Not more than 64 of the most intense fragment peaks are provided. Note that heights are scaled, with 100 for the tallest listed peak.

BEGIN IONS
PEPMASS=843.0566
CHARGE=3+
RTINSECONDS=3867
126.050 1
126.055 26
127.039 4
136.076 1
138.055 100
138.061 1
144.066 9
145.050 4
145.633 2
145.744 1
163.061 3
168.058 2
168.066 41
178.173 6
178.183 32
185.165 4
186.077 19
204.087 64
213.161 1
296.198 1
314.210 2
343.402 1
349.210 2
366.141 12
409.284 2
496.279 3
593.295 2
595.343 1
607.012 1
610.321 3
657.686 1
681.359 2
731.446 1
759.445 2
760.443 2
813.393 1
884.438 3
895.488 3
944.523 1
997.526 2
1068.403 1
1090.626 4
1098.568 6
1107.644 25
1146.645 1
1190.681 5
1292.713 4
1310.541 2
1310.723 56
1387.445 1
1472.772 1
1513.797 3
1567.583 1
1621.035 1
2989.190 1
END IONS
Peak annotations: y3 = 349.210, y4 = 496.279, y5 = 610.321, y6 = 681.359, y8 = 895.488, b2 = 213.161, b3 = 314.210, b7 = 759.445, y5-NH3 = 593.295, b3-H2O = 296.198, b4-H2O = 409.284, b6-NH3 = 595.343, a2 = 185.165, a7 = 731.446, ox HexNAc fragment = 138.055, ox HexNAc fragment = 144.066, ox HexNAc-2H2O = 168.066, ox HexNAc-H2O = 186.077, ox HexNAc = 204.087, ox HexHexNAc = 366.141, Y0 = 1107.644, Y1 = 1310.723, Y2 = 1513.797
Putative peptide: VLTLAN[+1419.5022]FTTK
Conf.: probable, 90%
Theoretical neutral mass: 2526.1358 Da; Mass error: +4.8 ppm; Share of listed intensity explained: 74%; Backbone bonds with an ion: 6 of 9; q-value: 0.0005; Protein match: Thy-1 membrane glycoprotein (Thy1, P01831); Species: Mus musculus; Precursor neutral mass: 2526.148 Da; Stretches of unproven order: V1-L2, T8-K10

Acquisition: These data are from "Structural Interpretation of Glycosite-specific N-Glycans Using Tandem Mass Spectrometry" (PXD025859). Conditions of this sample: organism: Mus musculus; material: brain; treatment: fucosidase. Protease used: trypsin. Recorded with HCD fragmentation (instrument: Orbitrap Fusion Lumos).